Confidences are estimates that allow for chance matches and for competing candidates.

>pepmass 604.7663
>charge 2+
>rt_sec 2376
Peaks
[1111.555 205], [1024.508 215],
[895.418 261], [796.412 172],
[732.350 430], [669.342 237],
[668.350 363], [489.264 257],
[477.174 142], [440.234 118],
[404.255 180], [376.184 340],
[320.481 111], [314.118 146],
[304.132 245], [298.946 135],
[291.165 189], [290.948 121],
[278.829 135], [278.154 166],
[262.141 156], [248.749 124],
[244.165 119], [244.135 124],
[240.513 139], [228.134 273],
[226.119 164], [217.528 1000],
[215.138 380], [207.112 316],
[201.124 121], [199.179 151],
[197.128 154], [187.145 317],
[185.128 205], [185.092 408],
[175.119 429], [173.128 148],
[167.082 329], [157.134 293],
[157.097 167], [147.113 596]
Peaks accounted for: 147.113 y1; 262.141 y2; 376.184 y3; 489.264 y4; 732.350 y6; 895.418 y7; 314.118 b3; 477.174 b4
Best hit: (-17.03)-QMAYENLNDK
Confidence: 99%
PTMs: cyclisation to pyroglutamate on the N-terminus; Molecular formula: C51H77N13O19S; Calculated mass: 1207.5179 Da; Explained intensity: 23%; Organism: Bos taurus; Residues whose order the peaks leave open: Q1-A3, E5-N6

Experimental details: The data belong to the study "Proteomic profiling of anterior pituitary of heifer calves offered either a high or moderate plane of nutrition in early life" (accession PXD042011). Sample: Bos taurus. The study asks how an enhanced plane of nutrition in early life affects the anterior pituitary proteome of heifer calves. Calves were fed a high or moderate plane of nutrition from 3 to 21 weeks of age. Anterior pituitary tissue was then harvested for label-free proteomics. Conditions of this sample: material: anterior pituitary; time: 21 weeks of age. Protease for the digest: trypsin. How were the spectra acquired? On Q Exactive HF, using HCD.